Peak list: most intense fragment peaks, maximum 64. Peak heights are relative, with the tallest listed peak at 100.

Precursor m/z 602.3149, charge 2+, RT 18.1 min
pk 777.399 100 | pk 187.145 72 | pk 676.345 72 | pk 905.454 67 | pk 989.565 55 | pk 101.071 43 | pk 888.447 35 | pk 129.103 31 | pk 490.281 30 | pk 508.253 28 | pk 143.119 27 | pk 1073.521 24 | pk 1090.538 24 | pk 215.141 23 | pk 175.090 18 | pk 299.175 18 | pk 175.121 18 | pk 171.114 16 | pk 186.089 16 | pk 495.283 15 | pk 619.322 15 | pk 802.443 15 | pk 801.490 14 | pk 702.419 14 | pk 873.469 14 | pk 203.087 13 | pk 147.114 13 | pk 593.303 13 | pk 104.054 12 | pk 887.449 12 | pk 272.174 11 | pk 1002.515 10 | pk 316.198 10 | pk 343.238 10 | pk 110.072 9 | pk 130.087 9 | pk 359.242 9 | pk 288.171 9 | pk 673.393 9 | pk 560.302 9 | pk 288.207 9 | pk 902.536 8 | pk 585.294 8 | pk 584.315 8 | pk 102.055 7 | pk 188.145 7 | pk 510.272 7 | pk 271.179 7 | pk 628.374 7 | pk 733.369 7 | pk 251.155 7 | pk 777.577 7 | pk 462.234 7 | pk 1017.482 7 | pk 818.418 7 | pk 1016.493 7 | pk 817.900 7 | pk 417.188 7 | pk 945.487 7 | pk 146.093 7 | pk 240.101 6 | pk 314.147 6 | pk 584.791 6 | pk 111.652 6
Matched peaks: [(101.07, "immonium Q"), (102.06, "immonium E"), (104.05, "immonium M"), (143.12, "a2+"), (171.11, "b2+"), (175.09, "int MA-CO"), (175.12, "y1+"), (186.09, "int GQ"), (203.09, "int MA"), (271.18, "a3+"), (288.21, "y2+"), (299.18, "b3+"), (314.15, "int GQQ"), (359.24, "y3+"), (490.28, "y4+"), (508.25, "y9-H2O++"), (510.27, "b5-H2O+"), (585.29, "b6+"), (593.30, "parent-H2O++"), (619.32, "y5+"), (676.35, "y6+"), (777.40, "y7+"), (887.45, "y8-H2O+"), (888.45, "y8-NH3+"), (905.45, "y8+"), (1016.49, "y9-NH3+"), (1073.52, "y10-NH3+"), (1090.54, "y10+")]
Match: LGQQTGEMAIR 0.50; alternatively LGQQTGEMALR 0.50

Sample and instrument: Sample conditions: material: cells; genotype: wild type; treatment: electron donor: methanol; dose: 20 mM; medium: sulfate basal medium with cobalt and vitamin B12; time: mid-exponential phase. Cleavage enzyme: trypsin. The instrument in this experiment was Orbitrap Exploris 480; ions were fragmented by HCD.